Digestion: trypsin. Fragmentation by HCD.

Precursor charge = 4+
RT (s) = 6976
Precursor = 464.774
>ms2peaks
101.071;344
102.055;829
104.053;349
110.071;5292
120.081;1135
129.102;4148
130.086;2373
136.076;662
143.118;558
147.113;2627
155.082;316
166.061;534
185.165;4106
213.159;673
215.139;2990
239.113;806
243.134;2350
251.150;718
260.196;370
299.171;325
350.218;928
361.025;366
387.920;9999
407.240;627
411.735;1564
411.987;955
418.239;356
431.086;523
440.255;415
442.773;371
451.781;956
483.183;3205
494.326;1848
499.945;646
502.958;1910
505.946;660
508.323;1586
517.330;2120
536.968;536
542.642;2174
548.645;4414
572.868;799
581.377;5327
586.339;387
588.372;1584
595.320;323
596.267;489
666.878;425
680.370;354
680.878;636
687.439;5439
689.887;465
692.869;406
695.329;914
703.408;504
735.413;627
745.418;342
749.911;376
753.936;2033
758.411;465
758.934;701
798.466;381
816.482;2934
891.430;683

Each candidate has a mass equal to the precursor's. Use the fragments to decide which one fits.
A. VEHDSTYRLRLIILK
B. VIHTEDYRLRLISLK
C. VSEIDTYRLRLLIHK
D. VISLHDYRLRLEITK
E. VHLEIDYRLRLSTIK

Candidate B: VIHTEDYRLRLISLK. Matched b and y ions stand at 3 for A, 12 for B, 2 for C, 4 for D and 6 for E.

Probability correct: 99%
Peaks accounted for:
102.055 → imm. E
110.071 → imm. H
129.102 → y1-H2O
130.086 → y1-NH3
136.076 → imm. Y
147.113 → y1
185.165 → a2
213.159 → b2
239.113 → int(HT)
251.150 → int(IH)
260.196 → y2
350.218 → b3
387.920 → y9+++
411.735 → y13++++
411.987 → y13++++ isotope
483.183 → int(HTED)
502.958 → y12+++
548.645 → y13+++
572.868 → y9-NH3++
581.377 → y9++
586.339 → y14+++
689.887 → b11-H2O++
695.329 → b6
703.408 → y11++
745.418 → y12-NH3++
753.936 → y12++